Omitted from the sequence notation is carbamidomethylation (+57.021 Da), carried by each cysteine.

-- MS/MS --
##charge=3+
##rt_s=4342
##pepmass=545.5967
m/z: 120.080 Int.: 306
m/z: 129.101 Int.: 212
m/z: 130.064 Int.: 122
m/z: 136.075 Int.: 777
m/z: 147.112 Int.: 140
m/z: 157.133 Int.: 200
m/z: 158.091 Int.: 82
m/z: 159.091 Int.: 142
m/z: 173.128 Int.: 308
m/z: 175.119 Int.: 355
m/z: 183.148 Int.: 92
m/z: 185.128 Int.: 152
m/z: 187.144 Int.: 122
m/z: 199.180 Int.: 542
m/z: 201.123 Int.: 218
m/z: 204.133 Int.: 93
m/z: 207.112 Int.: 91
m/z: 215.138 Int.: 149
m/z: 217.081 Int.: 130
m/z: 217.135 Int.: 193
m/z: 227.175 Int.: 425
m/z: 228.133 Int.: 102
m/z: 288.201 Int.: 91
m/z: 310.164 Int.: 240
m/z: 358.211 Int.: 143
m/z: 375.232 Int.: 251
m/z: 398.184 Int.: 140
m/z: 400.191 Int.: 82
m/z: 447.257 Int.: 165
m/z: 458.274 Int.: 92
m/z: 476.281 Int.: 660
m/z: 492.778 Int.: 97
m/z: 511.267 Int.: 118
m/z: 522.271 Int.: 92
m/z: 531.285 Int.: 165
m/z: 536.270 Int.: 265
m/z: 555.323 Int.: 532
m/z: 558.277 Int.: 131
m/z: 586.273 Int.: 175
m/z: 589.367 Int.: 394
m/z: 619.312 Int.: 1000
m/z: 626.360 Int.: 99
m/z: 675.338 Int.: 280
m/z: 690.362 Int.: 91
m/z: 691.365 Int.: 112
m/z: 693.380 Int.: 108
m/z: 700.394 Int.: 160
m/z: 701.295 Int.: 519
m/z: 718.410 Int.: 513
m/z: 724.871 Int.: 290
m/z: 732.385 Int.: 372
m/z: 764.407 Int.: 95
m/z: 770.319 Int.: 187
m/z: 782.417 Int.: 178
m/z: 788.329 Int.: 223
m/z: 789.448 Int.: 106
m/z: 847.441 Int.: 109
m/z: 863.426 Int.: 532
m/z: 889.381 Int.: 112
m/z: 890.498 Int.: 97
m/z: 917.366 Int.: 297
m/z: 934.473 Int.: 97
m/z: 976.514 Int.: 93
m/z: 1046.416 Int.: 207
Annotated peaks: 175.119: y1+ +R, 288.201: y2+ +L, 375.232: y3+ +S, 476.281: y4+ +T, 589.367: y5+ +L, 718.410: y6+ +E, 847.441: y7+ +E, 934.473: y8+ +S, 400.191: b4+, 586.273: b5+ +W, 701.295: b6+ +D, 788.329: b7+ +S, 917.366: b8+ +E, 1046.416: b9+ +E, 158.091: y1-NH3+, 358.211: y3-NH3+, 458.274: y4-H2O+, 700.394: y6-H2O+, 770.319: b7-H2O+, 558.277: a5+, 889.381: a8+, 159.091: W immonium
Best match: REGGWDSEELTSLR [0.99]
Modified residues: none | Monoisotopic mass: 1633.7696 Da | Precursor mass error: -0.8 ppm | Intensity explained: 34% | Bond coverage: 10 of 13 | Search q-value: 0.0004 | Precursor neutral mass: 1633.768 Da | Order not fixed by the main ion series: R1-G4
Looks chimeric with: LHM[Oxidation]LISAYAPLM[Oxidation]SR (3+, m/z 545.62): 398.184: b3+, 511.267: b4+, 522.271: y4+, 690.362: y6+, 782.417: b7+

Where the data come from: Digestion: trypsin. The spectra come from Q Exactive, and fragmentation was by HCD.